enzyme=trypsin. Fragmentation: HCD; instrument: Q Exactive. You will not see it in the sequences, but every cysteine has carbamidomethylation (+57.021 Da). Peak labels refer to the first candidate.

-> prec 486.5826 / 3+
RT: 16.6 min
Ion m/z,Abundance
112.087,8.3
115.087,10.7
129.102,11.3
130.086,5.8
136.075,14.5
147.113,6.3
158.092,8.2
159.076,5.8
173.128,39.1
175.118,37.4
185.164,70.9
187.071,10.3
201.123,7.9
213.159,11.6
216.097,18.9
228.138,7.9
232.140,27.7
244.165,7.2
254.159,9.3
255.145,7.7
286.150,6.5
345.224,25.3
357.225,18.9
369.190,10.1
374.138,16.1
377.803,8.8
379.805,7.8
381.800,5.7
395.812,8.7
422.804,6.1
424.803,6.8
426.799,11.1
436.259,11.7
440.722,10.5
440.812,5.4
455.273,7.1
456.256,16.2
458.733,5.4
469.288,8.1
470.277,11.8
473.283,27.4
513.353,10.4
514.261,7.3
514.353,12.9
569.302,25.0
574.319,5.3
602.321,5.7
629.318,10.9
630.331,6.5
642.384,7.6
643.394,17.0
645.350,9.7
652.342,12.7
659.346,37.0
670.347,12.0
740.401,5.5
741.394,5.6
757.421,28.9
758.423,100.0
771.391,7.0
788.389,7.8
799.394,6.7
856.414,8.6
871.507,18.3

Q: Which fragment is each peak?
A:
m/z 112.087: imm(R-NH3)
m/z 158.092: y1-NH3
m/z 173.128: a2
m/z 175.118: y1
m/z 201.123: b2
m/z 232.140: y2
m/z 345.224: y3
m/z 357.225: b3
m/z 369.190: int RPD
m/z 455.273: y4-H2O
m/z 456.256: y4-NH3
m/z 473.283: y4
m/z 569.302: b5
m/z 602.321: y5
m/z 652.342: b6-H2O
m/z 659.346: y6
m/z 670.347: b6
m/z 788.389: y7
m/z 799.394: b7
m/z 856.414: b8

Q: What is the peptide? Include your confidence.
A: SIRPDTEGEQLGR
Probability: 0.99